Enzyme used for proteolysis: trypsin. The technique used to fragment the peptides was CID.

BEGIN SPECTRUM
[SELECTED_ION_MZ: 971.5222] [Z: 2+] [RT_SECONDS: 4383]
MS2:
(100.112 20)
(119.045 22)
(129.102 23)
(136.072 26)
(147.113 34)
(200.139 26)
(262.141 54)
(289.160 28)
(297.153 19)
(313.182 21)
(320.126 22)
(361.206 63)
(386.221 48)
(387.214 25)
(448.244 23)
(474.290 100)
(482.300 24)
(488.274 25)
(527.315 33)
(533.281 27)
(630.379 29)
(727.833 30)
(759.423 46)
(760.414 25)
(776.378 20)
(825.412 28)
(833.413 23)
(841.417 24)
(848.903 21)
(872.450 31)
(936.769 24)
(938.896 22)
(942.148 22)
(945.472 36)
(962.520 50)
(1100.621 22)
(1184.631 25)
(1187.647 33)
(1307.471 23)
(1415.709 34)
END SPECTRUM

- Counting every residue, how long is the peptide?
  Its length is 19 residues.

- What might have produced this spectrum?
  VVGGTINNSELVEGVIVDK (0.90)

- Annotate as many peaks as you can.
  147.113	y1
262.141	y2
361.206	y3
474.290	y4
630.379	y6
759.423	y7
1100.621	y10
1187.647	y11
872.450	y17++
313.182	b4
527.315	b6
129.102	y1-H2O
825.412	b9-NH3
962.520	parent-H2O++